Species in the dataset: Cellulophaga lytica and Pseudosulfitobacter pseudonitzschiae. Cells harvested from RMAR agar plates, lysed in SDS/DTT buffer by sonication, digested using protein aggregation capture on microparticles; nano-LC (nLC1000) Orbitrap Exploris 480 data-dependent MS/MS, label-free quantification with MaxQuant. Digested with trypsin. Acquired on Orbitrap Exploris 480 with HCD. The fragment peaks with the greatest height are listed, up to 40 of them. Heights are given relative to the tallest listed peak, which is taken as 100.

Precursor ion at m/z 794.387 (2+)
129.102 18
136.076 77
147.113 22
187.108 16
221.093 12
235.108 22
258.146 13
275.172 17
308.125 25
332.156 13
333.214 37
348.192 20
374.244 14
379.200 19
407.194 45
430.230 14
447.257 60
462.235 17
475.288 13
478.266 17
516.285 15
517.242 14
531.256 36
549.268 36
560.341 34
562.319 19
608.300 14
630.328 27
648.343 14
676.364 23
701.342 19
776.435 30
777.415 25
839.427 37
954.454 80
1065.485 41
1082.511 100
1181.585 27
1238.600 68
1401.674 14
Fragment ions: 129.10 = y(1)-H2O | 136.08 = Y immonium | 147.11 = y(1) | 187.11 = b(2) | 221.09 = internal YG | 258.15 = y(2)-NH3 | 275.17 = y(2) | 308.13 = internal SYG | 374.24 = y(3) | 379.20 = a(4) | 407.19 = b(4) | 475.29 = y(4) | 562.32 = y(5) | 676.36 = y(6) | 701.34 = y(12)(2+) | 839.43 = y(7) | 954.45 = y(8) | 1065.49 = y(9)-NH3 | 1082.51 = y(9) | 1181.59 = y(10) | 1238.60 = y(11) | 1401.67 = y(12)
Candidate peptides:
1) VSYGVQDYNSTVQK | 0.99
Intensity explained: 62%
Bonds covered: 12 of 13
From protein: Coproporphyrinogen-III oxidase (Celly_2211, F0RFQ7)
Location: 166-179
Organism: Cellulophaga lytica
Measured neutral mass: 1586.759 Da